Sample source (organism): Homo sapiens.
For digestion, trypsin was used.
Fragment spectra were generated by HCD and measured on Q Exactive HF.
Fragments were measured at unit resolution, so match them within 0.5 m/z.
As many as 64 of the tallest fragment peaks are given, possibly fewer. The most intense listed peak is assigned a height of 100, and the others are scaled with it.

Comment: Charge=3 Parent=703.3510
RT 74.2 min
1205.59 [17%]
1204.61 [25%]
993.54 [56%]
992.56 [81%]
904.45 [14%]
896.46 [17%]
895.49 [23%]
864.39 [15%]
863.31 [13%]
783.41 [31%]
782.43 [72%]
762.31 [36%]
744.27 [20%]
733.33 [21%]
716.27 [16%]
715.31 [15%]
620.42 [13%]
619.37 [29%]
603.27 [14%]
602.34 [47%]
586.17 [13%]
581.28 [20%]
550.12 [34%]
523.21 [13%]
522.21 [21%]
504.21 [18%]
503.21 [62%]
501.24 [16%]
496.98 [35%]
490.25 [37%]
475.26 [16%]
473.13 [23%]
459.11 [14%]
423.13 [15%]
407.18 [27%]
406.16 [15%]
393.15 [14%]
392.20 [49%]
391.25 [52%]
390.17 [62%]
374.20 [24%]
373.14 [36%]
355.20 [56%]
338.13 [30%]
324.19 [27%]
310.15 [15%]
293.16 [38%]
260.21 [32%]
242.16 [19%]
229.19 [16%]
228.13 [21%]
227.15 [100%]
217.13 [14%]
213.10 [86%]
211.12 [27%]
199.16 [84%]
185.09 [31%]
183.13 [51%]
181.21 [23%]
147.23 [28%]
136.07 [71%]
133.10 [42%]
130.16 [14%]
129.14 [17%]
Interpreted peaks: y1 (147.23), y2 (260.21), y3 (391.25), y4 (490.25), y5 (619.37), y5(2+) (310.15), y6 (782.43), y7 (895.49), y8 (992.56), y8(2+) (496.98), y10 (1204.61), b2 (227.15), b3 (355.20), b5 (581.28), b6 (744.27), b7 (904.45), b8(2+) (501.24), y1-H2O (129.14), y2-H2O (242.16), b3-NH3 (338.13), a2 (199.16), y5-NH3 or y10(2+) (602.34), imm(Y) (136.07), y5+i (620.42), y6+i (783.41), y8+i (993.54), y10+i (1205.59)
Leading candidate: LLQPEYC[Carbamidomethyl]PDPLYEVMLK
Posterior probability: 0.99
PTMs: carbamidomethylation on C7; Elemental formula: C97H150N20O28S2; Calculated mass: 2107.0370 Da; Mass error: -2.8 ppm; Bond coverage: 14 of 16; Protein: Hepatocyte growth factor receptor (MET, P08581); Protein's organism: Homo sapiens; Residues the ladder does not order: P4-E5